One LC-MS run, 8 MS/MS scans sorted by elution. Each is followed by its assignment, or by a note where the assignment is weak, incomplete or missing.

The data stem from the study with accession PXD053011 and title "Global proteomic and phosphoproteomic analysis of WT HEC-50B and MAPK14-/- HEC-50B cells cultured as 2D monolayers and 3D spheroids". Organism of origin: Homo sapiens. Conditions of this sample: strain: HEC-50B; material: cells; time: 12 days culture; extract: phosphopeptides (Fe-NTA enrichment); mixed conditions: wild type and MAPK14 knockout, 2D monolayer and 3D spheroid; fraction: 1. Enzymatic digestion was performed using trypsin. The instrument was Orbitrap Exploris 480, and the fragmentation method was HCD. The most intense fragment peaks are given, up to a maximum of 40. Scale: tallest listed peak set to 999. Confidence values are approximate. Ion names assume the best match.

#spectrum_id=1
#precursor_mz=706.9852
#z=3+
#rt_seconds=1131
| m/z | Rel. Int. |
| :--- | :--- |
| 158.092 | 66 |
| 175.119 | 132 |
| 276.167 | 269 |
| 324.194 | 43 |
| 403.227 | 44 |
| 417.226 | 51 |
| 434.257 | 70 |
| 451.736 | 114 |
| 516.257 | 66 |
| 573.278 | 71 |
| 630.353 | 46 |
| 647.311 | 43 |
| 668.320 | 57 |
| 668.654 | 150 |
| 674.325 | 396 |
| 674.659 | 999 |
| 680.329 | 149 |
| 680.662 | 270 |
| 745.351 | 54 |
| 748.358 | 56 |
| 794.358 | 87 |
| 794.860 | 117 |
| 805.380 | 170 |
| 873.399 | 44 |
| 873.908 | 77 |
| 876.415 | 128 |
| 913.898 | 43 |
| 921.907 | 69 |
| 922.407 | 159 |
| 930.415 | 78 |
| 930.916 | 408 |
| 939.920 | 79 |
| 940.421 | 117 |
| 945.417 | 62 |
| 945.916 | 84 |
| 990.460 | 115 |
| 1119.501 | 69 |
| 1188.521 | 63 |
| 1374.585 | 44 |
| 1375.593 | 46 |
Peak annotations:
175.119	y_1+
276.167	y_2+
647.311	y_5+
748.358	y_6+
805.380	y_7+
876.415	y_8+
990.460	y_9+
1119.501	y_10+
434.257	b_1+
324.194	b_3++
417.226	b_5++
158.092	y_1-NH3+
1188.521	y_11-H3PO4+
1374.585	y_13-H3PO4+
794.358	y_15-H3PO4++
630.353	b_3-NH3+
451.736	b_6-H3PO4++
516.257	b_7-H3PO4++
573.278	b_8-H3PO4++
873.399	b_14-H3PO4++
674.325	p-H3PO4+++
794.860	y_15-H3PO4++ iso1
873.908	b_14-H3PO4++ iso1
1375.593	y_13-H3PO4+ iso1
Proposed peptide: [TMTpro]-EGRGES[Phospho]ENAGTNQETR, 0.99
Observed mass: 2117.934 Da

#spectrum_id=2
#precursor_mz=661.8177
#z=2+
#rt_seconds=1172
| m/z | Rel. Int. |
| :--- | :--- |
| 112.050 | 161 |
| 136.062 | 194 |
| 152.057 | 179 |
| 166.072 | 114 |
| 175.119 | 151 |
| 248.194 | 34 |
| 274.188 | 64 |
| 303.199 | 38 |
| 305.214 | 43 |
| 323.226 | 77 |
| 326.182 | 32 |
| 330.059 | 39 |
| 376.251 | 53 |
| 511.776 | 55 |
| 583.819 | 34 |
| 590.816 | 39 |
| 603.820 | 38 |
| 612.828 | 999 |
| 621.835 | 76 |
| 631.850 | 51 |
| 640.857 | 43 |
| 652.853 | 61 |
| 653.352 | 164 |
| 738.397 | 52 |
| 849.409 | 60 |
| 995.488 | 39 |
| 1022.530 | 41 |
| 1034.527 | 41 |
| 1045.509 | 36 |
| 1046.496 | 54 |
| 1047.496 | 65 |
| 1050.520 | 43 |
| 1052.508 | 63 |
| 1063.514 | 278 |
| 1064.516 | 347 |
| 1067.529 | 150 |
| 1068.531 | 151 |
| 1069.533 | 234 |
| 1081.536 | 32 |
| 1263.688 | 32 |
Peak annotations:
175.119	y_1+
274.188	y_2+
376.251	b_1+
738.397	b_5+
849.409	y_9-H3PO4+
1050.520	b_9-H3PO4+
612.828	p-H3PO4++
305.214	cleaved tag
Proposed peptide: [TMTpro]-ASTSSSGS[Phospho]VR, 0.45; or [TMTpro]-ASTSSS[Phospho]GSVR, 0.30
Same sequence; the site is what is uncertain.
Observed mass: 1321.621 Da

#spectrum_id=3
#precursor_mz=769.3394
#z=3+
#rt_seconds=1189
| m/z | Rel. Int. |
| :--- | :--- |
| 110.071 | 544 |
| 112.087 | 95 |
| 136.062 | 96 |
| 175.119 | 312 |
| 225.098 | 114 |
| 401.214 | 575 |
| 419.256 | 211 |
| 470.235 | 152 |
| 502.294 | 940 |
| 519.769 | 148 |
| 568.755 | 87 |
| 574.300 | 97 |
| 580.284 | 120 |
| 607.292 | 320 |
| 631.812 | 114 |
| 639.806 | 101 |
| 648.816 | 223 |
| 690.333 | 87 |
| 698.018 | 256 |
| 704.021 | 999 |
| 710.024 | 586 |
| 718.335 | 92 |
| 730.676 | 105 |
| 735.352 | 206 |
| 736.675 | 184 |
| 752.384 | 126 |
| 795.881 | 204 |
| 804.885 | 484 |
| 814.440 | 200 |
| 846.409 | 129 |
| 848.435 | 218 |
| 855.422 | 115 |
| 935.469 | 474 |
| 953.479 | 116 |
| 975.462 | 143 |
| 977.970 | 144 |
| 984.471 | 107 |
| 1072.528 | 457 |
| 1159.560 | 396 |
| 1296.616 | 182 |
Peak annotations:
175.119	y_1+
401.214	y_3+
419.256	b_1+
568.755	b_7++
470.235	y_4-H3PO4+
607.292	y_5-H3PO4+
735.352	y_6-H3PO4+
848.435	y_7-H3PO4+
935.469	y_8-H3PO4+
1072.528	y_9-H3PO4+
1159.560	y_10-H3PO4+
580.284	y_10-H3PO4++
1296.616	y_11-H3PO4+
648.816	y_11-H3PO4++
804.885	y_14-H3PO4++
502.294	b_2-H3PO4+
814.440	b_5-H3PO4+
519.769	b_7-H3PO4++
631.812	b_9-H3PO4++
752.384	b_11-H3PO4++
736.675	p-H3PO4+++
225.098	internal HS
110.071	immonium H
112.087	immonium R-NH3
Proposed peptide: [TMTpro]-NT[Phospho]PSQHSHSIQHS[Phospho]PER, 0.99
Observed mass: 2304.996 Da

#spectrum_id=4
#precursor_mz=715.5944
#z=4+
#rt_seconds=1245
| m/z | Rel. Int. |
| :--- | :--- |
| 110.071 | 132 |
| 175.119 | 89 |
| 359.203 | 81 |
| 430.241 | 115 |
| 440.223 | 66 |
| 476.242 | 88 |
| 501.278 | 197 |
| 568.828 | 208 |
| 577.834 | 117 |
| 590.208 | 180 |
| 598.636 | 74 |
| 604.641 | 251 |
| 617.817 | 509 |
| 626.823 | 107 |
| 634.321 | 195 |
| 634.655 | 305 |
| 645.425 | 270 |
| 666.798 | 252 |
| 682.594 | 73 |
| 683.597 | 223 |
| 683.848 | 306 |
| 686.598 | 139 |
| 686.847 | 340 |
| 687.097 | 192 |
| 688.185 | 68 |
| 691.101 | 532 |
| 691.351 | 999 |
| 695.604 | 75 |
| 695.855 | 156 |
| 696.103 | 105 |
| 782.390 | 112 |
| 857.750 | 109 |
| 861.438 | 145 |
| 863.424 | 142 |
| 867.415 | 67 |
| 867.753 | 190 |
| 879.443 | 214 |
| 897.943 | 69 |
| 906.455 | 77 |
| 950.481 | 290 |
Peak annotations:
175.119	y_1+
359.203	y_3+
430.241	y_4+
501.278	y_5+
782.390	y_8+
879.443	y_9+
440.223	y_9++
950.481	y_10+
634.321	y_19+++
861.438	b_7-H3PO4+
906.455	b_16-H3PO4++
691.101	p-H3PO4++++
110.071	immonium H
634.655	y_19+++ iso1
691.351	p-H3PO4++++ iso1
Proposed peptide: [TMTpro]-S[Phospho]QGAGSSPRRPQGGSDAPSGHAAPSR, 0.55; or [TMTpro]-SQGAGSS[Phospho]PRRPQGGSDAPSGHAAPSR, 0.25; or [TMTpro]-SQGAGS[Phospho]SPRRPQGGSDAPSGHAAPSR, 0.05
Same sequence; the site is what is uncertain.
Observed mass: 2858.348 Da

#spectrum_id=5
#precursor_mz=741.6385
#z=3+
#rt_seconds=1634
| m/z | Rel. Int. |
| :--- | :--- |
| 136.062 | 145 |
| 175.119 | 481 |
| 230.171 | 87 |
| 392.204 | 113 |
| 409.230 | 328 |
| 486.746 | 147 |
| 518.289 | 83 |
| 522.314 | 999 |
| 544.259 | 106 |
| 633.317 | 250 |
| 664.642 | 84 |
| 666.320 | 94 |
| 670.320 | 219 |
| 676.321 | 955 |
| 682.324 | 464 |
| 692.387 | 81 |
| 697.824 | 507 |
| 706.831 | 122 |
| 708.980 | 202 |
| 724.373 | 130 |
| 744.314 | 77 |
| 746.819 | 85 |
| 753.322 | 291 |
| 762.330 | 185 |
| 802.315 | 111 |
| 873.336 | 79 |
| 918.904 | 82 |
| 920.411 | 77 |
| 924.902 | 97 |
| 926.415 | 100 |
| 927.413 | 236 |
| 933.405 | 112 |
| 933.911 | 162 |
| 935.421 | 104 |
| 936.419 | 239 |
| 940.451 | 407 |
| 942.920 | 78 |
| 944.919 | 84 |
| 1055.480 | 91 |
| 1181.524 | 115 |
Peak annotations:
175.119	y_1+
409.230	y_3+
522.314	y_4+
724.373	y_6+
940.451	y_8+
1055.480	y_9+
746.819	y_13++
392.204	y_3-NH3+
1181.524	y_11-H3PO4+
697.824	y_13-H3PO4++
518.289	b_3-H3PO4+
633.317	b_4-H3PO4+
926.415	b_6-H2O+
802.315	b_13-H3PO4++
708.980	p-H3PO4+++
Proposed peptide: [TMTpro]-GS[Phospho]SDGRGS[Phospho]DSESDLPHR, 0.55; or [TMTpro]-GSS[Phospho]DGRGS[Phospho]DSESDLPHR, 0.40
Same sequence; the site is what is uncertain.
Observed mass: 2221.894 Da

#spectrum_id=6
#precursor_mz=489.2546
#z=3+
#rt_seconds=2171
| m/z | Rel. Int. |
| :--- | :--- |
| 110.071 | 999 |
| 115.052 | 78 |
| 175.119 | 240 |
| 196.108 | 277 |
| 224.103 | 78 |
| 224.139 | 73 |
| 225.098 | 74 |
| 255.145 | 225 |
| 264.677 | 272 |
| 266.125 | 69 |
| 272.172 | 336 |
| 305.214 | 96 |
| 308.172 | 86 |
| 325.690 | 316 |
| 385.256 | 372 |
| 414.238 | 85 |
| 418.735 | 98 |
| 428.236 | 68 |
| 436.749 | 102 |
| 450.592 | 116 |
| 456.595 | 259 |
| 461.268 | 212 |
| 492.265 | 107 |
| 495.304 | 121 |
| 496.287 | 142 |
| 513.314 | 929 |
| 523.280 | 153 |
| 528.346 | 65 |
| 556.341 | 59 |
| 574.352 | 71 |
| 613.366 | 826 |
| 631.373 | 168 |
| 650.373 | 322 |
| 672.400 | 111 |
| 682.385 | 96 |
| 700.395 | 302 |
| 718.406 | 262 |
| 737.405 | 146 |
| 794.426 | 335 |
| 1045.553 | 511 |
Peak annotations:
175.119	y_1+
272.172	y_2+
385.256	y_3+
513.314	y_4+
650.373	y_5+
325.690	y_5++
737.405	y_6+
794.426	y_7+
255.145	y_2-NH3+
495.304	y_4-H2O+
496.287	y_4-NH3+
461.268	b_2-H3PO4+
574.352	b_3-H3PO4+
631.373	b_4-H3PO4+
718.406	b_5-H3PO4+
428.236	b_6-H3PO4++
492.265	b_7-H3PO4++
456.595	p-H3PO4+++
225.098	internal SH
266.125	internal HQ
110.071	immonium H
305.214	cleaved tag
Proposed peptide: [TMTpro]-S[Phospho]SLGSHQLPR, 0.55; or [TMTpro]-SS[Phospho]LGSHQLPR, 0.45
Same sequence; the site is what is uncertain.
Observed mass: 1464.742 Da

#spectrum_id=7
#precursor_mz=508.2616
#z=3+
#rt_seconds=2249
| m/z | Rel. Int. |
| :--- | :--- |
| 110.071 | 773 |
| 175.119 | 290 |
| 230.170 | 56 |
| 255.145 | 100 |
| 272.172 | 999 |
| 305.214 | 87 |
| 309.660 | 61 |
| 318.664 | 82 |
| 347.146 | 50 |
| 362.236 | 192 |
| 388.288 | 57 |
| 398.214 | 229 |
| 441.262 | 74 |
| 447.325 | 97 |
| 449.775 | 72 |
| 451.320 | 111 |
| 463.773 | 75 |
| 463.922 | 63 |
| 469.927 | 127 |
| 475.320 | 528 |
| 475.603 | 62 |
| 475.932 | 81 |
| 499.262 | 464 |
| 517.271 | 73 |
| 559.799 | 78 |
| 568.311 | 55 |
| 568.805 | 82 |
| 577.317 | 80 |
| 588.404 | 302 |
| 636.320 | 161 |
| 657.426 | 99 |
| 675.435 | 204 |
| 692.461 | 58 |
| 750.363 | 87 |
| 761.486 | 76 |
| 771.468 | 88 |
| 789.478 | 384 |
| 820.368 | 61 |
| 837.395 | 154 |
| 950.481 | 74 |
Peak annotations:
175.119	y_1+
272.172	y_2+
362.236	b_1+
475.320	b_2+
588.404	b_3+
675.435	b_4+
789.478	b_5+
463.773	b_6++
255.145	y_2-NH3+
398.214	y_4-H3PO4+
499.262	y_5-H3PO4+
636.320	y_6-H3PO4+
318.664	y_6-H3PO4++
750.363	y_7-H3PO4+
837.395	y_8-H3PO4+
950.481	y_9-H3PO4+
657.426	b_4-H2O+
771.468	b_5-H2O+
577.317	b_9-H3PO4++
447.325	a_2+
761.486	a_5+
475.603	p-H3PO4+++
110.071	immonium H
305.214	cleaved tag
Proposed peptide: [TMTpro]-GLLSNHTGS[Phospho]PR, 0.99
Observed mass: 1521.763 Da

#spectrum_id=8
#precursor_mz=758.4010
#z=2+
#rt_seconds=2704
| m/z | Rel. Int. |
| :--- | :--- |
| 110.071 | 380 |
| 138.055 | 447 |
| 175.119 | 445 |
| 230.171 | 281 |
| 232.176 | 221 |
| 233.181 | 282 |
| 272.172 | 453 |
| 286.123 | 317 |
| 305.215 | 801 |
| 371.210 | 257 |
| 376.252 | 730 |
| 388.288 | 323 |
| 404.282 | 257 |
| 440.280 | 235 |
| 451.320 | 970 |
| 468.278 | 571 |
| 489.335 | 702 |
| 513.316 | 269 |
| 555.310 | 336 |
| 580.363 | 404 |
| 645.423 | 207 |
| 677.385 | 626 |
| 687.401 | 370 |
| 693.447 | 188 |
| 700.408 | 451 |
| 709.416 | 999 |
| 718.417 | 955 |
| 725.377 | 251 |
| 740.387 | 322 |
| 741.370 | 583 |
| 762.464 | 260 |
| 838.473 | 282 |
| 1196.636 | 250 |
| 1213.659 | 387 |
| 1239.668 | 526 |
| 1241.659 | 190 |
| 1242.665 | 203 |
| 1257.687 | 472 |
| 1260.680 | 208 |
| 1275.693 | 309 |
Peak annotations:
451.320	y_1+
580.363	y_2+
693.447	y_3+
468.278	b_1+
555.310	b_2+
762.464	y_4-H3PO4+
725.377	b_4-H3PO4+
440.280	a_1+
709.416	p-H3PO4++
305.215	cleaved tag
Proposed peptide: [TMTpro]-YSTS[Phospho]LEK[TMTpro], 0.85; or [TMTpro]-YST[Phospho]SLEK[TMTpro], 0.15
Same sequence; the site is what is uncertain.
Observed mass: 1514.787 Da